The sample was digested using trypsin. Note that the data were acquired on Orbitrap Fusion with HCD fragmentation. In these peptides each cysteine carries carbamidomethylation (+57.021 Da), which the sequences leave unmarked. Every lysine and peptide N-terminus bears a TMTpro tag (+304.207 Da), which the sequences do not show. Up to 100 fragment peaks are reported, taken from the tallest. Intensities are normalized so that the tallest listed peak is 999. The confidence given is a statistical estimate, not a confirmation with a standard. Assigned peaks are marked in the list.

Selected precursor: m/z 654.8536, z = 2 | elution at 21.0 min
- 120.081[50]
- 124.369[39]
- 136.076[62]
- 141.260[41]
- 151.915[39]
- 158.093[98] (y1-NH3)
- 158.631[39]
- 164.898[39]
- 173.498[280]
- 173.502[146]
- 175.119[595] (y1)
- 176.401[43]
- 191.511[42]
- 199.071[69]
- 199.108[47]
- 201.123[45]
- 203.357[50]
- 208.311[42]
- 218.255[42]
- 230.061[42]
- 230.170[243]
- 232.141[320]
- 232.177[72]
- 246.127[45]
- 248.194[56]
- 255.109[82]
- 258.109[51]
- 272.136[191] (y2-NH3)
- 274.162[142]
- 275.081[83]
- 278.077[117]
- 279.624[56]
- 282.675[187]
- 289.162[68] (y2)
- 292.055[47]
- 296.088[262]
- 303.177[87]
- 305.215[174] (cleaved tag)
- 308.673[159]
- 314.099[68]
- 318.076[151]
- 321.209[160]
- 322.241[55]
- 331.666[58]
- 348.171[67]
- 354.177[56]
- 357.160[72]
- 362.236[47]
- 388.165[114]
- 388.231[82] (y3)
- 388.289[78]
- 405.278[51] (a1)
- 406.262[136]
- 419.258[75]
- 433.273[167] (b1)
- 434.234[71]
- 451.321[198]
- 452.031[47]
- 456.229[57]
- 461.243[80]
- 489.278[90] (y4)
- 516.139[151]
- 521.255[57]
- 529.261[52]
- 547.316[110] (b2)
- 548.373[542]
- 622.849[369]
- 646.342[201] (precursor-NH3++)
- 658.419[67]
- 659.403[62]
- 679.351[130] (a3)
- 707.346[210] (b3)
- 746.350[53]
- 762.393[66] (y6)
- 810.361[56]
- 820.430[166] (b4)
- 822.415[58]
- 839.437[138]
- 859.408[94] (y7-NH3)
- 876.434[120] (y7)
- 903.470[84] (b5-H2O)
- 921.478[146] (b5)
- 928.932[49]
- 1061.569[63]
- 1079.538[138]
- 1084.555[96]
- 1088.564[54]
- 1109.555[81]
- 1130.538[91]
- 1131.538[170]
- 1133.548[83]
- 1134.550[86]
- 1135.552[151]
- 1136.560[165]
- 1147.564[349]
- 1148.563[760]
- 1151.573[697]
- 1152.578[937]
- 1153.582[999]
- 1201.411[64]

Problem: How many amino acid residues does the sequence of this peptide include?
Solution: The peptide is 8 residues long.

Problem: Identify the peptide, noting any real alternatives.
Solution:
1. QNCLTVNR [99%]